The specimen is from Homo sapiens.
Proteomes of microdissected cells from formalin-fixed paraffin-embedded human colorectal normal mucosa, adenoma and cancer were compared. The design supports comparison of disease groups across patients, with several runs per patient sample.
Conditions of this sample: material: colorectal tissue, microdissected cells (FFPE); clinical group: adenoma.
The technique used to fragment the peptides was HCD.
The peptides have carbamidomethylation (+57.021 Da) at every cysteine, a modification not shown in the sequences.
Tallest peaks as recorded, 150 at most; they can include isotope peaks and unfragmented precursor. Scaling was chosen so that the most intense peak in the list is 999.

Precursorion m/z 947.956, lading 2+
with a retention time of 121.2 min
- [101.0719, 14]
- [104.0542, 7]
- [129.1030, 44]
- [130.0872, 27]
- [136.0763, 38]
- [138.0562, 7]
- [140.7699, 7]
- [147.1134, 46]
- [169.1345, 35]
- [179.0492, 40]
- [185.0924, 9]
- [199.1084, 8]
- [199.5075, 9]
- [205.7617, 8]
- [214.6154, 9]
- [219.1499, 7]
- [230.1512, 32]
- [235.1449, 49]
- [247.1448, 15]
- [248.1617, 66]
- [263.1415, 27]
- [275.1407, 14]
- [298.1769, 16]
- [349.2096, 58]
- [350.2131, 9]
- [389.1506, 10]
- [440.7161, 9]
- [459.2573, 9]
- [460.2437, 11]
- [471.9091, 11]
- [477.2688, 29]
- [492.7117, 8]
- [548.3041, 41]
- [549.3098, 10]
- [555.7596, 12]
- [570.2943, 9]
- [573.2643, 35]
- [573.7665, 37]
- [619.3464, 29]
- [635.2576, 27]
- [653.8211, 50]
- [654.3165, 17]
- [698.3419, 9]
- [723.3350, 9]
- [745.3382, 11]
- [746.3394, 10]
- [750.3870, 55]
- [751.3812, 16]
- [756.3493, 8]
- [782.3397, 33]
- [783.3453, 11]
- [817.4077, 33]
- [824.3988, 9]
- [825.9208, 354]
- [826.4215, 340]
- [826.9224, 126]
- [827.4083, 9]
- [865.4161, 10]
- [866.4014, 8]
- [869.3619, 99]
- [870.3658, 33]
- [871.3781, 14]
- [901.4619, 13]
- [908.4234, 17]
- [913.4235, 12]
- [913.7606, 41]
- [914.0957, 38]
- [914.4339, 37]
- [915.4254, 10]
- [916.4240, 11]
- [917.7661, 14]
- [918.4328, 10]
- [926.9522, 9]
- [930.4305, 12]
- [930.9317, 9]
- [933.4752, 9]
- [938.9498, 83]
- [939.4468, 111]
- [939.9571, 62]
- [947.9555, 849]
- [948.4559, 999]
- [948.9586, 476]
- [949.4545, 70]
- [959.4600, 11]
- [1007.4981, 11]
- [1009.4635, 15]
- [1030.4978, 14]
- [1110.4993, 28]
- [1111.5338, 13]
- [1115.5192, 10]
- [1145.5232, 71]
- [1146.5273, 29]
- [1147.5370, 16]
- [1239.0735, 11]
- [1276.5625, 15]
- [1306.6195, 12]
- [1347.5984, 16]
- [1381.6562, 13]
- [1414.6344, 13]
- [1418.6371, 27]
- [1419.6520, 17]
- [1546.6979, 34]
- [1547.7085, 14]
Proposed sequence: EDLRSWTAADMAAQTTK, 0.99
Molecular formula: C79H127N23O29S | Share of listed intensity explained: 80% | Bond coverage: 12 of 16 | Observed mass: 1893.897 Da
Assignments: immonium Q at 101.07 | immonium M at 104.05 | y1-H2O+ at 129.10 | y1-NH3+ at 130.09 | y1+ at 147.11 | y2-H2O+ at 230.15 | y2+ at 248.16 | y3+ at 349.21 | y3+ M+1 at 350.21 | internal AADM at 389.15 | y4-H2O+ at 459.26 | y4-NH3+ at 460.24 | y4+ at 477.27 | y5+ at 548.30 | y5+ M+1 at 549.31 | b10++ at 573.26 | b10++ M+1 at 573.77 | y6+ at 619.35 | y7+ at 750.39 | y15-NH3++ at 817.41 | y15++ at 825.92 | y15++ M+1 at 826.42 | y15++ M+2 at 826.92 | y8+ at 865.42 | b16-NH3++ at 866.40 | y9-H2O+ at 918.43 | prec-H2O++ at 938.95 | prec-NH3++ at 939.45 | prec++ at 947.96 | prec++ M+1 at 948.46 | prec++ M+2 at 948.96 | prec++ M+3 at 949.45 | b8+ at 959.46 | y10+ at 1007.50 | b9+ at 1030.50 | b10+ at 1145.52 | b10+ M+1 at 1146.53 | b10+ M+2 at 1147.54 | b11+ at 1276.56 | b12+ at 1347.60 | y13+ at 1381.66 | b13+ at 1418.64 | b13+ M+1 at 1419.65 | b14+ at 1546.70 | b14+ M+1 at 1547.71